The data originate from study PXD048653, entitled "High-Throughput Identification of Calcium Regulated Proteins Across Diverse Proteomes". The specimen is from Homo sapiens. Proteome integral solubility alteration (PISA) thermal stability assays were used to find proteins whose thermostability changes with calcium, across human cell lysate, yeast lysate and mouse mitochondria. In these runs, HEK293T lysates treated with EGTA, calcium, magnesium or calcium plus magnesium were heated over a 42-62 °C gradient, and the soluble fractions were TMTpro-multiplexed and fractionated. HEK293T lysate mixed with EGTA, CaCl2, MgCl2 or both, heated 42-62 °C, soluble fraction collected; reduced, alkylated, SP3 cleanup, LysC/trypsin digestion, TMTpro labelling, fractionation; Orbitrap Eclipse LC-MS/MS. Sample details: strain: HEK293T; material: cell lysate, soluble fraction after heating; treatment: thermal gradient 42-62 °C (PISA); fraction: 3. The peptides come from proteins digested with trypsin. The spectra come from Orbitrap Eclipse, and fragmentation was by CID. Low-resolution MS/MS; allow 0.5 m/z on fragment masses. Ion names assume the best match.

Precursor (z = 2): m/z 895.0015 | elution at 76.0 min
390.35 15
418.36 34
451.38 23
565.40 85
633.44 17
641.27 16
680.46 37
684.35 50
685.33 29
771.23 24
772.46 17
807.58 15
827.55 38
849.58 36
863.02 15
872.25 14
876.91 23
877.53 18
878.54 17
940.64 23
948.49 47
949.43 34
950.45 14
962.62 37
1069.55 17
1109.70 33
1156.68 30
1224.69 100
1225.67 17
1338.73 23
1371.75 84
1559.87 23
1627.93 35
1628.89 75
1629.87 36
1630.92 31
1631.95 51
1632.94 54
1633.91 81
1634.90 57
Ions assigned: [(451.38, "y1 +K[TMTpro]"), (565.40, "y2 +N"), (680.46, "y3 +D"), (827.55, "y4 +F"), (940.64, "y5 +L"), (1069.55, "y6 +E"), (1156.68, "y7 +S"), (1371.75, "y9 +SQ"), (418.36, "b1 +[TMTpro]-I"), (633.44, "b3 +SQ"), (849.58, "b5 +SE"), (962.62, "b6 +L"), (1109.70, "b7 +F"), (1224.69, "b8 +D"), (1338.73, "b9 +N"), (390.35, "a1"), (1225.67, "b8 13C")]
Sequence: [TMTpro]-ISQSELFDNK[TMTpro] 99%
Formula: C67[13C]14H131N15[15N]4O25; Calculated monoisotopic mass: 1787.9915 Da; Matched intensity: 46%; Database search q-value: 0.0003; Taxon: Homo sapiens; Order not fixed by the main ion series: S2-Q3